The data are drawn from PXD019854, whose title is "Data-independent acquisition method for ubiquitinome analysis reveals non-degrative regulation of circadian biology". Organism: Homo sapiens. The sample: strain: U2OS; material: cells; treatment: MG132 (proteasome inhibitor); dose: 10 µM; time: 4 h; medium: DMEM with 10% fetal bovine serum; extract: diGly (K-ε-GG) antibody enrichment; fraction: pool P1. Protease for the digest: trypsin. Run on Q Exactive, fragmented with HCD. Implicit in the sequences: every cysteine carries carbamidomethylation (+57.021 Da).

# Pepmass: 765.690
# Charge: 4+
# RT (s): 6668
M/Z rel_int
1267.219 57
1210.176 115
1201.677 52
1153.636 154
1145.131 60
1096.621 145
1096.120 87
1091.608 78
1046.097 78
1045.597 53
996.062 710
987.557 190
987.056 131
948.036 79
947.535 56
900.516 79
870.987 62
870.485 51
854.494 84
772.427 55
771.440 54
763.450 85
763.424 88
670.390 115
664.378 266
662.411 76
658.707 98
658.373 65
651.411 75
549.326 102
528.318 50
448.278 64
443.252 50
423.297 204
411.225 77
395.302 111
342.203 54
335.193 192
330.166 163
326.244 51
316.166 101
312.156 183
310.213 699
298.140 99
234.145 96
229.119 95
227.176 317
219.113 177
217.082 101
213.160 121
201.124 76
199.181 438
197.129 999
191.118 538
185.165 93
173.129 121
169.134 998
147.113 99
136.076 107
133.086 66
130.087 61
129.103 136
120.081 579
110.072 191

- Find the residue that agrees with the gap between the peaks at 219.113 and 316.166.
  The peaks are 97.053 apart, matching proline (P) with residue mass 97.053.

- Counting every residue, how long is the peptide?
  A total of 26 residues.

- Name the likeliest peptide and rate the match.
  1. AFPVLLLDTVPWYLRLYVHTLTITSK, probability 0.99

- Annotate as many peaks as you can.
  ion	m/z
y1	147.113
y2	234.145
y3	335.193
y4	448.278
y5	549.326
y6	662.411
y7	763.450
y8	900.516
y14²⁺	854.494
y15²⁺	947.535
y16²⁺	996.062
y16³⁺	664.378
y17²⁺	1045.597
y18²⁺	1096.120
y19²⁺	1153.636
y20²⁺	1210.176
b2	219.113
b3	316.166
b5	528.318
y1-H2O	129.103
y1-NH3	130.087
y16-H2O²⁺	987.056
y16-NH3²⁺	987.557
a2	191.118
int(PV-CO)	169.134
int(TV-CO)	173.129
int(VL-CO)	185.165
int(PV)	197.129
int(LL-CO)	199.181
int(TV)	201.124
int(VL)	213.160
int(DT)	217.082
int(LL)	227.176
int(LD)	229.119
int(PVL)	310.213
int(LDT-H2O)	312.156
int(VLL)	326.244
int(LDT)	330.166
int(LLD)	342.203
int(PVLL)	423.297
int(LLDT)	443.252
int(PVLLLD)	651.411
immonium H	110.072
immonium F	120.081
immonium Y	136.076
y15²⁺ M+1	948.036
y17²⁺ M+1	1046.097
y18²⁺ M+1	1096.621

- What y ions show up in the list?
  y1, y2, y3, y4, y5, y6, y7, y8, y14, y15, y16, y17, y18, y19 and y20.